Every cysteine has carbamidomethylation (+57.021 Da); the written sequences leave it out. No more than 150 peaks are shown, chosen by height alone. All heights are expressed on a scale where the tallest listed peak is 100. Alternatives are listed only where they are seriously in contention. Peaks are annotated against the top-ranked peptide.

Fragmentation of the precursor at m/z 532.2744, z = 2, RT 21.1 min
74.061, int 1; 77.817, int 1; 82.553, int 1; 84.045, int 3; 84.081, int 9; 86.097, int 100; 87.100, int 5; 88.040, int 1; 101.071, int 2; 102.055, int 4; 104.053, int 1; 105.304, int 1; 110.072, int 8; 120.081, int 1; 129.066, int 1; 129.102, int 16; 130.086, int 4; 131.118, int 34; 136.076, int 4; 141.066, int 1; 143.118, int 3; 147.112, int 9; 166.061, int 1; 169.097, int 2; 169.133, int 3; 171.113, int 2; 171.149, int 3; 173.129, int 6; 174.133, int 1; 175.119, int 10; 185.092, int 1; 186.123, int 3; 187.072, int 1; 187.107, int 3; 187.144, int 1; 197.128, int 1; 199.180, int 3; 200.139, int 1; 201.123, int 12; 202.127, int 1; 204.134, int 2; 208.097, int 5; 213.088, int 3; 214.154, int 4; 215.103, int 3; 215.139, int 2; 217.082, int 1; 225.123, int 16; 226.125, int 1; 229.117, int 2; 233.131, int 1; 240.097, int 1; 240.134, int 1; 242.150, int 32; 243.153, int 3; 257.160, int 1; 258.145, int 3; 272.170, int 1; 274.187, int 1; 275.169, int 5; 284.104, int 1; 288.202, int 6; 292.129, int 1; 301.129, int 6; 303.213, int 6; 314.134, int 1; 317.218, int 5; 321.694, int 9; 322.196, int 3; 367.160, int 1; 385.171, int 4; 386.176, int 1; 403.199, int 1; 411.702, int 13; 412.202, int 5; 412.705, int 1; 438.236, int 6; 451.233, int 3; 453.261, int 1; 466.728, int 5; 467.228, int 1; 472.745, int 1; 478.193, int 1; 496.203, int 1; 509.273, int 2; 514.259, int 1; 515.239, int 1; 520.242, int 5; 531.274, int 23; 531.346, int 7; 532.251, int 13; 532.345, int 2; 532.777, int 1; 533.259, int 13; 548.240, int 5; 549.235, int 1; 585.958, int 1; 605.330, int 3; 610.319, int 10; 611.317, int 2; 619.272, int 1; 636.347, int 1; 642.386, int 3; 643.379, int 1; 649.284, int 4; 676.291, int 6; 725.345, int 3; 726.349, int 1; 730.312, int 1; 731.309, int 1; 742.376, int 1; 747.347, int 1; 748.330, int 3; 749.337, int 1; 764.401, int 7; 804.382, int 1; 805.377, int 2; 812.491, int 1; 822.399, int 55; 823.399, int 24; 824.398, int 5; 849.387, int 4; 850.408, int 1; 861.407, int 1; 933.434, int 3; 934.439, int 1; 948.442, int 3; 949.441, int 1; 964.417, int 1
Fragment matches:
- Imm-L/I, 86.097
- y7+, 822.399
- b2+, 242.150
- y7+ isotope, 823.399
- b2-NH3+, 225.123
- y1-H2O+, 129.102
- y7++, 411.702
- y5+, 610.319
- y1+, 147.112
- Imm-K-NH3, 84.081
- y3+, 438.236
- PDTAYQ internal, 676.291
- Imm-L/I isotope, 87.100
- y7++ isotope, 412.202
- y8-H2O++, 466.728
- y2+, 275.169
- y7+ 2nd isotope, 824.398
- PDTA internal, 385.171
- y1-NH3+, 130.086
- a2+, 214.154
- Imm-Y, 136.076
- y2-NH3+, 258.145
- b2+ isotope, 243.153
- y6+, 725.345
- PD internal, 213.088
- Imm-Q-NH3, 84.045
- y8-NH3+, 933.434
- y5+ isotope, 611.317
- y4+, 509.273
- Imm-Q, 101.071
- y7-NH3+, 805.377
- Imm-D, 88.040
- y2-H2O+, 257.160
- YQ internal, 292.129
- y7-H2O+, 804.382
- y8-H2O++ isotope, 467.228
- PDT internal, 314.134
- y8-NH3+ isotope, 934.439
- b2-NH3+ isotope, 226.125
- PD-CO internal, 185.092
- y6+ isotope, 726.349
- Imm-T, 74.061
- y7++ 2nd isotope, 412.705
- PDTA internal isotope, 386.176
- DT internal, 217.082
Sequence: IQPDTAYQK
Probability correct: 99%
Alternative assignments: none
Theoretical neutral mass: 1062.5346 Da
Mass error: -0.3 ppm
Bonds covered: 7 of 8
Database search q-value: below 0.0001
Precursor neutral mass: 1062.534 Da

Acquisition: The sample comes from Nasonia vitripennis. The protease here was trypsin. The instrument was Q Exactive HF.